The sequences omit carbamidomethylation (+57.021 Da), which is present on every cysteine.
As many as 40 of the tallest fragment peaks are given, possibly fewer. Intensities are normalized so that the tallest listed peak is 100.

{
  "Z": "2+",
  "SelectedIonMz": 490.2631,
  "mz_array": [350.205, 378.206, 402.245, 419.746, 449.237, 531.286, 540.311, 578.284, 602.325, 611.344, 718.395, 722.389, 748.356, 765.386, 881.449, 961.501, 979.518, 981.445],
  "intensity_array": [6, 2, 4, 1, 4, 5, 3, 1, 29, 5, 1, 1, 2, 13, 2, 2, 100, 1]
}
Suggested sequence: K[+86.0368]YAEAVGR
Posterior probability: 90%
Modifications: hydroxyisobutyrylation on K1
Protein match: Phosphoglycerate kinase 1 (Pgk1, P09411)
Position in protein: 323-330
Organism: Mus musculus
Order not fixed by the main ion series: A5-R8
Interpreted peaks: y4 at 402.25, y5 at 531.29, y6 at 602.33, y7 at 765.39, b2 at 378.21, b3 at 449.24, b4 at 578.28, y7-NH3 at 748.36, a2 at 350.21, precursor at 979.52

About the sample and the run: The sample comes from Mus musculus. The sample: material: kidney. Digestion protease: trypsin. Instrument: timsTOF Pro. Fragment m/z values are singly charged equivalents where a charge could be assigned, and as recorded otherwise.